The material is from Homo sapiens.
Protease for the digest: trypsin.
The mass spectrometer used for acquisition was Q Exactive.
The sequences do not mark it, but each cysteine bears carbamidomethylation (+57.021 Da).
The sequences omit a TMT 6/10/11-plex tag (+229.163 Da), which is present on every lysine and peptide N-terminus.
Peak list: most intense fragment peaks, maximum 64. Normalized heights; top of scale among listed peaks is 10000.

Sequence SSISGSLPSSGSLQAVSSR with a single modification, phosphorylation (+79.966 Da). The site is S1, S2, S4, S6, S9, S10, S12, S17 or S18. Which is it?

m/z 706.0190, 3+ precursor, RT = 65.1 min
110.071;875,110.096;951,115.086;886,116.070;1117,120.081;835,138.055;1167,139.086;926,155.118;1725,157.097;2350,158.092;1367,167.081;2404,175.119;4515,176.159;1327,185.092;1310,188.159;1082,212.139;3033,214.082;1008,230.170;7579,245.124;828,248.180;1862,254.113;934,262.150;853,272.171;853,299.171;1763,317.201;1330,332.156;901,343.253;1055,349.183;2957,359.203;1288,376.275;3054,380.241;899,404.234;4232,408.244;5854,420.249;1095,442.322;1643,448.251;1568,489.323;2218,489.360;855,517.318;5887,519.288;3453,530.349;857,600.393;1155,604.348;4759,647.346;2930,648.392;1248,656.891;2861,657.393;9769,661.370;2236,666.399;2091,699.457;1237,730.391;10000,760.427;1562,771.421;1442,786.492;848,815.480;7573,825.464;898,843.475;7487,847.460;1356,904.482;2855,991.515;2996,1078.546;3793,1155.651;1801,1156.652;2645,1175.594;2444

The modification is located at S6, i.e. SSISGS(+79.97)LPSSGSLQAVSSR. Fits S6, not S4: b4+ at 604.348 and b5+ at 661.370. A fit to y11+ at 1078.546 and y12+ at 1175.594 is obtained with S6 and not with S9. Ion evidence (b2+ at 404.234, b3+ at 517.318 and b4+ at 604.348) fits S6, not S2.

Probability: 99%
Fragment ions: internal PS-CO = 157.097 | y1-NH3+ = 158.092 | internal PS-H2O = 167.081 | y1+ = 175.119 | internal PS = 185.092 | tag ion = 230.170 | y2-NH3+ = 245.124 | y2+ = 262.150 | internal QAV = 299.171 | b1+ = 317.201 | y3-NH3+ = 332.156 | y3+ = 349.183 | b2+ = 404.234 | y4+ = 448.251 | a3+ = 489.323 | b3+ = 517.318 | y5+ = 519.288 | b4+ = 604.348 | y6+ = 647.346 | b5+ = 661.370 | b6-H3PO4+ = 730.391 | y7+ = 760.427 | b7-H3PO4+ = 843.475 | y8+ = 847.460 | y9+ = 904.482 | y10+ = 991.515 | y11+ = 1078.546 | y12+ = 1175.594